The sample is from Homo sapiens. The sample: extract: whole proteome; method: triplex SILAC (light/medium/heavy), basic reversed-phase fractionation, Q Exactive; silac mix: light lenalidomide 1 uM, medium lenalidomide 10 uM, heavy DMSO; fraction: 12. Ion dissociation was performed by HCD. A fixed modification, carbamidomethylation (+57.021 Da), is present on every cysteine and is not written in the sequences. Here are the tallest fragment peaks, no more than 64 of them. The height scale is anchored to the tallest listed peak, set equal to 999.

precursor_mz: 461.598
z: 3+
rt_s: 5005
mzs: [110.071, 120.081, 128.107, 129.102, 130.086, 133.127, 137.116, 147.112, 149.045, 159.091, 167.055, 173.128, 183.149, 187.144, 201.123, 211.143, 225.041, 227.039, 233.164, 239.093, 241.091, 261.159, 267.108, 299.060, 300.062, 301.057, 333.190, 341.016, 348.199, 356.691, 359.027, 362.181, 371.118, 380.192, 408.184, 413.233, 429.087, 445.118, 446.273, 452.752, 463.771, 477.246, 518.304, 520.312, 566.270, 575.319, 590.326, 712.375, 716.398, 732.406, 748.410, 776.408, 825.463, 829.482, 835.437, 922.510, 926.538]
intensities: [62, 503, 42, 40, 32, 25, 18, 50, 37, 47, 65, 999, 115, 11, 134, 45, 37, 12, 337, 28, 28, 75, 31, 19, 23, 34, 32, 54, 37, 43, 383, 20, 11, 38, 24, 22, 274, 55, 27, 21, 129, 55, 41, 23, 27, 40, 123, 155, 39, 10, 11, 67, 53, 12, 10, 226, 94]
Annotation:
mz,ion
110.071,immonium H
120.081,immonium F
129.102,y1-18
130.086,y1-17
147.112,y1
159.091,immonium W
173.128,a2
183.149,internal LP-28
201.123,b2
211.143,internal LP
233.164,internal LF-28
261.159,internal LF
267.108,internal HE
333.190,y2
348.199,internal PLH
356.691,y5^2
362.181,internal LHE-18
380.192,internal LHE
413.233,y6^2
446.273,y3
452.752,y7-18^2
477.246,internal PLHE
518.304,y8^2
566.270,internal HELW
575.319,y4
590.326,internal PLHEL
712.375,y5
776.408,internal PLHELW
825.463,y6
922.510,y7
Rank 1: SLFLPLHELWK
Estimated confidence: near certain, 99%
Modifications: none | Elemental formula: C69H103N15O15 | Theoretical neutral mass: 1381.7758 Da | Species: Homo sapiens | Measured neutral mass: 1381.772 Da | Residues the ladder does not order: S1-L2